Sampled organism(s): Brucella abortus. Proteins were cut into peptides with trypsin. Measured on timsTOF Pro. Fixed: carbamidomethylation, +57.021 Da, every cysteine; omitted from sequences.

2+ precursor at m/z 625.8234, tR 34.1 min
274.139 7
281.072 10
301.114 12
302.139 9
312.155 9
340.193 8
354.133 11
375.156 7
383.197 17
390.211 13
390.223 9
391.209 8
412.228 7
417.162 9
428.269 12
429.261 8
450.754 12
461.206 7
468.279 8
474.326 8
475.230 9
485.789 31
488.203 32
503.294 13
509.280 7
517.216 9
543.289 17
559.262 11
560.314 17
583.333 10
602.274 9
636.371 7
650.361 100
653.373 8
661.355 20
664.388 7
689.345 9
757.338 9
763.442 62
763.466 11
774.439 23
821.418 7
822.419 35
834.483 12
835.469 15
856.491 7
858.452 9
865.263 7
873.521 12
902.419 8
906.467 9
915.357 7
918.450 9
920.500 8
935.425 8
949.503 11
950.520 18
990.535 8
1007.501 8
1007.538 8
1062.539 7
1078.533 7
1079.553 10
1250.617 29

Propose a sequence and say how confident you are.
1) TAEDAIFLGASR, firm

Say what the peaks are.
m/z 274.139: a3
m/z 302.139: b3
m/z 390.211: y4
m/z 417.162: b4
m/z 488.203: b5
m/z 503.294: y5
m/z 650.361: y6
m/z 763.442: y7
m/z 834.483: y8
m/z 918.450: b9
m/z 949.503: y9
m/z 1078.533: y10

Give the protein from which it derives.
Helicase HerA-like C-terminal domain-containing protein (BruAb1_0585, Q57EH1), residues 2 to 13.

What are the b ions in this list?
b3, b4, b5 and b9.